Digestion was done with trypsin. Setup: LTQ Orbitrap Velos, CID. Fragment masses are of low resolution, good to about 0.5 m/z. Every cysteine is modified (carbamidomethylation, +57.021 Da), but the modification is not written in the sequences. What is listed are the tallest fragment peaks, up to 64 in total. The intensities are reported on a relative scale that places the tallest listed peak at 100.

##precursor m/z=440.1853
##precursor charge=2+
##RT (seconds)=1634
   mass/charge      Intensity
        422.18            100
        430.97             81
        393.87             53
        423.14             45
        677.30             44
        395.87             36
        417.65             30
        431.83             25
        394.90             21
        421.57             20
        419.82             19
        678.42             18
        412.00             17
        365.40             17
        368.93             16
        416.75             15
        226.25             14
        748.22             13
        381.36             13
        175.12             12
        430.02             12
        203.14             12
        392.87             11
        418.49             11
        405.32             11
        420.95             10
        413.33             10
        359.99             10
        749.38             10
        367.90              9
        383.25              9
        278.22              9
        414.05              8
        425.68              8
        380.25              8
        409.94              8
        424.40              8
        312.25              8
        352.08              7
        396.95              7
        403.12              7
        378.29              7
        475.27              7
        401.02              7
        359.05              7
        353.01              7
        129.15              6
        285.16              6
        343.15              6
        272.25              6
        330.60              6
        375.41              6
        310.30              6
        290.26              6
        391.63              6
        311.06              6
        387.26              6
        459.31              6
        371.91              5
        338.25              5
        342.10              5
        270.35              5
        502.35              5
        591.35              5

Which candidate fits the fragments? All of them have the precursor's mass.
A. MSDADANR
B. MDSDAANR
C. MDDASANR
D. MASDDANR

D

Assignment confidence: very high
What each peak is: parent-H2O++ (430.97) | y6+ (677.30) | y6+ isotope (678.42) | y7+ (748.22) | y1+ or a2+ (175.12) | b2+ (203.14) | y4+ (475.27) | y3-NH3+ (343.15) | b3+ (290.26) | b6+ (591.35)